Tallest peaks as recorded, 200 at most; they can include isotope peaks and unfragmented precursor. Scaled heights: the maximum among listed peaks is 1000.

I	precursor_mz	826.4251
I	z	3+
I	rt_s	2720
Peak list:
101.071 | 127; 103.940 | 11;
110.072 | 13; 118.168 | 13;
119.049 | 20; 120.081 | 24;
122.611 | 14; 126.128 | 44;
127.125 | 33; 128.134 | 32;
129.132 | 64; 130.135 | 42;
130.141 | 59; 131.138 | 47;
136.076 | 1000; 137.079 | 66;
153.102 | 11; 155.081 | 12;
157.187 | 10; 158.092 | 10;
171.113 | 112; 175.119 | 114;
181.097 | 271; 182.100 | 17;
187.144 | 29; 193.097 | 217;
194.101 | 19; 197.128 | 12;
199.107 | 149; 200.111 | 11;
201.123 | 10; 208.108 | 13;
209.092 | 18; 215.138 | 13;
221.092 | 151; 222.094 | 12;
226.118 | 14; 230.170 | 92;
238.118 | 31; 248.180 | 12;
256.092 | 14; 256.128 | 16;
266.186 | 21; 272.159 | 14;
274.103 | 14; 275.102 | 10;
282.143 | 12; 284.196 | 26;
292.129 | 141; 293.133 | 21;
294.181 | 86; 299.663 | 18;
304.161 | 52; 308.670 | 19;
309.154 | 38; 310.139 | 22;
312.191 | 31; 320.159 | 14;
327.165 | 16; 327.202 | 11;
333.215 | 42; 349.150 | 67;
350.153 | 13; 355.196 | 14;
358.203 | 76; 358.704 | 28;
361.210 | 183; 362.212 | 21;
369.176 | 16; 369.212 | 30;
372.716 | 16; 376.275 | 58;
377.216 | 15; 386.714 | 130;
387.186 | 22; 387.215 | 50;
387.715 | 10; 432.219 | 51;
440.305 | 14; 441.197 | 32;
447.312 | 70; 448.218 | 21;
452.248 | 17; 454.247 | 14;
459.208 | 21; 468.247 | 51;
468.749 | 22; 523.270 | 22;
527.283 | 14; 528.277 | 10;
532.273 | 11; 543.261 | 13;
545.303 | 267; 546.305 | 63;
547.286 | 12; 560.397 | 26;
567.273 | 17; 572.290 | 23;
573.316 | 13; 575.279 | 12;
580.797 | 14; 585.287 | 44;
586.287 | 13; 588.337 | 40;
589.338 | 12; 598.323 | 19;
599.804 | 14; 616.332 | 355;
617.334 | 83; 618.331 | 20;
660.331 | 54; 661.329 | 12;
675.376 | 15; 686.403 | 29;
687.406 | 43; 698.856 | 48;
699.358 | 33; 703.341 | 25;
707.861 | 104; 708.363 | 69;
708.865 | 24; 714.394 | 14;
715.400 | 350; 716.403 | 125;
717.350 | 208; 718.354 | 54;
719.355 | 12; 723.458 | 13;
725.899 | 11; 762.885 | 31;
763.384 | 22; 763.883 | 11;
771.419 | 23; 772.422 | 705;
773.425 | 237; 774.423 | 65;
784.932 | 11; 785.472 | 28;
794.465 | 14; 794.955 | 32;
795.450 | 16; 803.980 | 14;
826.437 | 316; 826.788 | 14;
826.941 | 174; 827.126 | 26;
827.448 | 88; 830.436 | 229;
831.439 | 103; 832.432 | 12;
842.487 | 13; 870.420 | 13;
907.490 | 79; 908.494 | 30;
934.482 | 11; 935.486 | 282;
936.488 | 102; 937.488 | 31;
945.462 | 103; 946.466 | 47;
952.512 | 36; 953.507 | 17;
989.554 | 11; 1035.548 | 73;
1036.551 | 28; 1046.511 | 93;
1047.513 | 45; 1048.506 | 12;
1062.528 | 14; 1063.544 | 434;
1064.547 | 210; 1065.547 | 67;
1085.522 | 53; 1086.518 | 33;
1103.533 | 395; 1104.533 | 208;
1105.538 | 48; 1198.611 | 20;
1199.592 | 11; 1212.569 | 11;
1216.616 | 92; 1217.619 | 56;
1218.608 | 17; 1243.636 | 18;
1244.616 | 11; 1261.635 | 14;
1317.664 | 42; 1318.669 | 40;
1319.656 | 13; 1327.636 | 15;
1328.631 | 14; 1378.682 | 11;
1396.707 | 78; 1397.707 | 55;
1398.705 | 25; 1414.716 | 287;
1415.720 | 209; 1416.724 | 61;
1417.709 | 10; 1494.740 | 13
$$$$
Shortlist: {"(+229.16)-MPSAVGYQPTLGTDLGDLQER": 0.99}
Modifications: a TMT 6/10/11-plex tag on the N-terminus | Chemical formula: C104[13C]4H174N27[15N]O36S | Theoretical neutral mass: 2476.2471 Da | Precursor error: +2.6 ppm | Matched intensity: 80% | Bonds covered: 17 of 20 | Protein's organism: Oceanidesulfovibrio marinus | Residues the ladder does not order: P2-A4, D17-L18
Ions assigned:
175.119	y1 +R
304.161	y2 +E
432.219	y3 +Q
660.331	y5 +DL
717.350	y6 +G
830.436	y7 +L
945.462	y8 +D
1046.511	y9 +T
1103.533	y10 +G
1216.616	y11 +L
1317.664	y12 +T
1414.716	y13 +P
707.861	y13++
361.210	b1 +(+229.16)-M
616.332	b4 +PSA
715.400	b5 +V
772.422	b6 +G
935.486	b7 +Y
1063.544	b8 +Q
1261.635	b10 +PT
158.092	y1-NH3
528.277	y4-NH3
1085.522	y10-H2O
543.261	y10-H2O++
1198.611	y11-H2O
1199.592	y11-NH3
599.804	y11-H2O++
1396.707	y13-H2O
698.856	y13-H2O++
762.885	y14-H2O++
527.283	b3-H2O
598.323	b4-H2O
1243.636	b10-H2O
1244.616	b10-NH3
333.215	a1
588.337	a4
687.406	a5
907.490	a7
1035.548	a8
171.113	int. AV
181.097	int. PT-H2O
187.144	int. TL-CO
193.097	int. GY-CO
197.128	int. TL-H2O
199.107	int. PT
215.138	int. TL
221.092	int. GY
226.118	int. QP
238.118	int. PSA-H2O
256.092	int. GTD-H2O
256.128	int. PSA
272.159	int. TLG
274.103	int. GTD
292.129	int. YQ
294.181	int. PTL-H2O
309.154	int. QPT-H2O
312.191	int. PTL
320.159	int. VGY
327.165	int. QPT
349.150	int. GYQ
355.196	int. PSAV
369.212	int. PTLG
387.186	int. LGTD
448.218	int. VGYQ
575.279	int. PSAVGY
585.287	int. PTLGTD
101.071	imm Q
136.076	imm Y
230.170	cleaved tag
126.128	reporter
127.125	reporter
128.134	reporter
129.132	reporter
130.135	reporter
130.141	reporter
131.138	reporter
137.079	imm Y iso1
182.100	int. PT-H2O iso1
194.101	int. GY-CO iso1
200.111	int. PT iso1
222.094	int. GY iso1
293.133	int. YQ iso1
350.153	int. GYQ iso1
362.212	b1 iso1
586.287	int. PTLGTD iso1
589.338	a4 iso1
617.334	b4 iso1
661.329	y5 iso1
699.358	y13-H2O++ iso1
708.363	y13++ iso1
708.865	y13++ iso2
716.403	b5 iso1
718.354	y6 iso1
719.355	y6 iso2
763.384	y14-H2O++ iso1
763.883	y14-H2O++ iso2
773.425	b6 iso1
774.423	b6 iso2
831.439	y7 iso1
908.494	a7 iso1
936.488	b7 iso1
937.488	b7 iso2
946.466	y8 iso1
1036.551	a8 iso1
1047.513	y9 iso1
1064.547	b8 iso1
1065.547	b8 iso2
1086.518	y10-H2O iso1
1104.533	y10 iso1
1105.538	y10 iso2
1217.619	y11 iso1
1318.669	y12 iso1
1397.707	y13-H2O iso1
1398.705	y13-H2O iso2
1415.720	y13 iso1
1416.724	y13 iso2

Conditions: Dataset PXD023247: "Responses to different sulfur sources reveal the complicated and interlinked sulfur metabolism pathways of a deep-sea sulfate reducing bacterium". Sample origin: Oceanidesulfovibrio marinus. Recorded for this sample: run type: fraction series; strain: CS1; material: cells. Cleaved with trypsin. The mass spectrometer used was Q Exactive Plus, with HCD as the fragmentation method.